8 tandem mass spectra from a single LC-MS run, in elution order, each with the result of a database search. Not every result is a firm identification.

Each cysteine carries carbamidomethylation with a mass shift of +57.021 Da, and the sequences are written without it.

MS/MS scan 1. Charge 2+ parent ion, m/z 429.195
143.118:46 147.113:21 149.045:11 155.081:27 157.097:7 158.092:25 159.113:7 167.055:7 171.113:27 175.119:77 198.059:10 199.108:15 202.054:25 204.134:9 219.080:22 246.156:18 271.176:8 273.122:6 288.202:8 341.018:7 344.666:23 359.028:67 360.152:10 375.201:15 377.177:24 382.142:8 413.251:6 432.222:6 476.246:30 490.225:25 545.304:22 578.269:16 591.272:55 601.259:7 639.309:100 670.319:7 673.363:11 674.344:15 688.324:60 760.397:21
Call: AM(ox)YVSDR (prob. 0.99)
PTMs: oxidation on M2 | Bonds covered: 4 of 6 | Protein: 10-formyltetrahydrofolate dehydrogenase (Aldh1l2, A0A8I5ZRH3) | Taxon: Rattus norvegicus
Identified fragments: y_5 639.309; y_1 175.119; y_4 476.246; b_2-CH4SO 155.081; y_1-NH3 158.092; y_3 377.177; b_2 219.080; y_3-NH3 360.152; b_3 382.142; y_2-NH3 273.122

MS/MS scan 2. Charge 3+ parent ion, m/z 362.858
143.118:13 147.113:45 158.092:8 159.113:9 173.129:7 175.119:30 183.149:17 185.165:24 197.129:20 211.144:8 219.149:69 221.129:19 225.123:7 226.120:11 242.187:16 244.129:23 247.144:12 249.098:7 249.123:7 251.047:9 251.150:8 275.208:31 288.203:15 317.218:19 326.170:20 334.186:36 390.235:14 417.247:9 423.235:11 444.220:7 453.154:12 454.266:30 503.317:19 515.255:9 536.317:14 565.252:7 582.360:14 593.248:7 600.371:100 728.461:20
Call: EHM(ox)GLSVGIK (prob. 0.90)
PTMs: oxidation on M3 | Bonds covered: 3 of 9 | Protein: Hepatic triacylglycerol lipase (Lipc, P07867) | Taxon: Rattus norvegicus
Identified fragments: y_1 147.113; y_5 503.317; y_3 317.218; y_2-H2O 242.187; b_4-H2O 453.154; y_3 2+ 159.113; b_2-H2O 249.098

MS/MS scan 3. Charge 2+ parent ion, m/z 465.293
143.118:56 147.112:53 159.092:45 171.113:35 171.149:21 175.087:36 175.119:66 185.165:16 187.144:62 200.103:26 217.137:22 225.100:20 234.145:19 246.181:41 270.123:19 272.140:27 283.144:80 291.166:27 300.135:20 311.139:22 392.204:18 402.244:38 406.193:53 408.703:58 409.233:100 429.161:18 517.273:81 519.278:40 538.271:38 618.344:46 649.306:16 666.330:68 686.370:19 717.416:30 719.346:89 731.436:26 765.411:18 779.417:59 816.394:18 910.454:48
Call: VVVAVSSLR (prob. 0.90)
PTMs: none | Bonds covered: 2 of 8 | Protein: Protein mono-ADP-ribosyltransferase PARP12 (Parp12, A6IET7) | Taxon: Rattus norvegicus
Identified fragments: y_1 175.119; y_7 731.436; a_2 171.149
Probable co-eluting peptide: VAQWMIQEPHR (3+), giving b_2 171.113; y_3 409.233; y_4 538.271; y_5 666.330; y_6 779.417; y_7 910.454

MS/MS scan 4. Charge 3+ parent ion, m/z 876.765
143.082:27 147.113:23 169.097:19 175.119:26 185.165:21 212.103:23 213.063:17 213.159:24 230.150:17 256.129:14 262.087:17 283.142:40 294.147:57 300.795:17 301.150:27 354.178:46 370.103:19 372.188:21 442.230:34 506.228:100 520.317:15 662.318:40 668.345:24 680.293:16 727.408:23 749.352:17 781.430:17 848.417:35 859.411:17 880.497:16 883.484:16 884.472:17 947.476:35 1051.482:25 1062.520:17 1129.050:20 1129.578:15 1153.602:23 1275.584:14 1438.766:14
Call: AAGTAPSGAHTEPWTFVVVKDPDM(ox)K (prob. 0.90)
PTMs: oxidation on M24 | Bonds covered: 9 of 24 | Protein: Iodotyrosine deiodinase 1 (Iyd, Q5BK17) | Taxon: Rattus norvegicus
Identified fragments: y_4 506.228; y_2 294.147; b_5-H2O 354.178; b_4-H2O 283.142; y_7 848.417; y_4-CH4SO 442.230; b_4 301.150; b_2 143.082; b_12 1051.482; y_1 147.113; b_5 372.188; y_20 2+ 1129.050; AP internal 169.097; y_6 749.352; y_2-CH4SO 230.150; y_8-CH4SO 883.484; APS internal 256.129

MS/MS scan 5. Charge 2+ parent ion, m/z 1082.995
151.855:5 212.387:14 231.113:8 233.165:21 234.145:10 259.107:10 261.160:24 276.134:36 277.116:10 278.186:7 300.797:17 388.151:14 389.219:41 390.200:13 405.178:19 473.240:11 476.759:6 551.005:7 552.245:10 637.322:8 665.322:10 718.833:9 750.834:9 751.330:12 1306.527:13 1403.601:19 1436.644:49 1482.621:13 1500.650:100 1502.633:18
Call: LFQFEPPGTESYSM(ox)DSVSK (prob. 0.90)
PTMs: oxidation on M14 | Bonds covered: 5 of 18 | Protein: N-acyl-aromatic-L-amino acid amidohydrolase (carboxylate-forming) (Acy3, Q5M876) | Taxon: Rattus norvegicus
Identified fragments: y_14 1500.650; b_3 389.219; FQ internal 276.134; b_2 261.160; a_2 233.165; y_13 1403.601; QFE internal 405.178; y_7-H2O 751.330; FE internal 277.116; b_5 665.322; FE-H2O internal 259.107; y_2 234.145; FQFE internal 552.245; y_14-CH4SO 2+ 718.833; y_14 2+ 750.834

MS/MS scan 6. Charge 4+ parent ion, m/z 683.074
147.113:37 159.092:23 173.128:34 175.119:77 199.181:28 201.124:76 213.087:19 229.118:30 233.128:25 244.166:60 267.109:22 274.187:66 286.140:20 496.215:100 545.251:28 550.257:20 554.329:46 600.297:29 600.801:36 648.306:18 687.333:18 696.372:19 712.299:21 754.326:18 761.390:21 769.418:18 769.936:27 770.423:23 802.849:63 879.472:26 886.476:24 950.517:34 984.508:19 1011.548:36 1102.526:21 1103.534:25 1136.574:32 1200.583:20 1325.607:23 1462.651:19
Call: HETQPYEVALVHWENEELNYTK (prob. 0.60)
Identified fragments: b_4 496.215; y_1 147.113; y_10 1325.607; W immonium 159.092; b_2 267.109; y_11 1462.651

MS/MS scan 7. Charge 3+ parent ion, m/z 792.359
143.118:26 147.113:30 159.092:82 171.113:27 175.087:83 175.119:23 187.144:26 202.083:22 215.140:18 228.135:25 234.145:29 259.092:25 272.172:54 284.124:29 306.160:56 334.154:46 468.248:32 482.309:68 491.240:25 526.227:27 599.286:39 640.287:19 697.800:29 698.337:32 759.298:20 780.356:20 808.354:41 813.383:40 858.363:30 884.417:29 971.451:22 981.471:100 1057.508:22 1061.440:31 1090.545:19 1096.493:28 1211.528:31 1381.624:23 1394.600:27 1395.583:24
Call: FWAHEHWGLDDPADVMSFSK (prob. 0.99)
PTMs: none | Bonds covered: 13 of 19 | Protein: 4-aminobutyrate aminotransferase, mitochondrial (Abat, P50554) | Taxon: Rattus norvegicus
Identified fragments: y_9 981.471; W immonium 159.092; a_2 306.160; b_2 334.154; b_6 808.354; y_7 813.383; y_5 599.286; y_4 468.248; y_11 1211.528; y_1 147.113; y_8 884.417; y_2 234.145; b_11 2+ 697.800; DPA internal 284.124; y_10 1096.493; GL internal 171.113; b_11 1394.600; b_8 2+ 526.227; GL-CO internal 143.118; y_9 2+ 491.240; y_13 1381.624; a_6 780.356; b_10 2+ 640.287

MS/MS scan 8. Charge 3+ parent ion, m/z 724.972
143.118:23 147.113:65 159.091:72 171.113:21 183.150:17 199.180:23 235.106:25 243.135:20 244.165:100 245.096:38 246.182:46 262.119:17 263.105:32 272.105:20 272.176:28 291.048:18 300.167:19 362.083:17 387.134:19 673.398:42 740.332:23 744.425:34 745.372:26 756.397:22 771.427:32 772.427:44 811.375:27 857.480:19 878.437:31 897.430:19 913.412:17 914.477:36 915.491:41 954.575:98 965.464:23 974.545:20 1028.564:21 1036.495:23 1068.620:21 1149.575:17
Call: M(ox)TPTDDTDPWWAAFSGACK (prob. 0.60)
Identified fragments: W immonium 159.091; y_1 147.113; y_8 811.375; y_7 740.332

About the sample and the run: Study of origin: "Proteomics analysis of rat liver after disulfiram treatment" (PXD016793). The sample was prepared from Rattus norvegicus. Sample details: strain: Sprague-Dawley; material: liver; treatment: disulfiram; dose: 100 mg/kg body weight; medium: standard diet; time: 12 weeks. Digest: trypsin. Measured on Q Exactive (HCD).